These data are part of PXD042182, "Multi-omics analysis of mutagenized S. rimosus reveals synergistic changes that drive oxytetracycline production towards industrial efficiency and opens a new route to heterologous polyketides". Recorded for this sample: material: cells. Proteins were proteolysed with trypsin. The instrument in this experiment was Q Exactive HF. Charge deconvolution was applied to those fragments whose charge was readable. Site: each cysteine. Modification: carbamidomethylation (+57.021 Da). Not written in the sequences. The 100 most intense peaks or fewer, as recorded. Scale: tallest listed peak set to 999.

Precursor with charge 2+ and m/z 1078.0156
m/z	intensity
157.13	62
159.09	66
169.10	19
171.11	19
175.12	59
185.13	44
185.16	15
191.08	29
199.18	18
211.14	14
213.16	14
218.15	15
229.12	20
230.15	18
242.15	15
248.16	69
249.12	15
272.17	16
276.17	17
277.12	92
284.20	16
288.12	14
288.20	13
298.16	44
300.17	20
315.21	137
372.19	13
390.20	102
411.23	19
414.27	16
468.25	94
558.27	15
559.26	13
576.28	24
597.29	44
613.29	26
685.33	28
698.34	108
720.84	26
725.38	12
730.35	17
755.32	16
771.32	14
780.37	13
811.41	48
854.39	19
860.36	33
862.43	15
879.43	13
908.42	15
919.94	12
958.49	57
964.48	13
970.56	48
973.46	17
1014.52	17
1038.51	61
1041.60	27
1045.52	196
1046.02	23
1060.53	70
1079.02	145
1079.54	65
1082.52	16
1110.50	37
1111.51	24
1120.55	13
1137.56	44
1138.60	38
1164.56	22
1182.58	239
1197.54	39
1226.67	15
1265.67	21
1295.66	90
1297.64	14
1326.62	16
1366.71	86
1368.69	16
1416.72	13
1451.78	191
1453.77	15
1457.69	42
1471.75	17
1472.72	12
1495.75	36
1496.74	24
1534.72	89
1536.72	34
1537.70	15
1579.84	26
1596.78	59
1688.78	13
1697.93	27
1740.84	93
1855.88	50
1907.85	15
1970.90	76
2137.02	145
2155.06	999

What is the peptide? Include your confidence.
ALDDGSTEALHSFLTEGYTK
Conf.: 99%
Competing matches: nothing close

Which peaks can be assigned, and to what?
248.16 (y2), 411.23 (y3), 468.25 (y4), 597.29 (y5), 698.34 (y6), 958.49 (y8), 1045.52 (y9), 1182.58 (y10), 1295.66 (y11), 1366.71 (y12), 1495.75 (y13), 1596.78 (y14), 1740.84 (y16), 1855.88 (y17), 1970.90 (y18), 185.13 (b2), 860.36 (b9), 973.46 (b10), 1110.50 (b11), 1197.54 (b12), 1457.69 (b14), 1907.85 (b18), 230.15 (y2-H2O), 1164.56 (y10-H2O), 919.94 (y17-NH3²⁺), 771.32 (b8-H2O), 157.13 (a2), 1082.52 (a11), 288.12 (int. TEG)

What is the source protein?
Methyl-accepting transducer domain-containing protein (SRIMR7_40315, A0ABY3ZDN2), residues 720 to 739.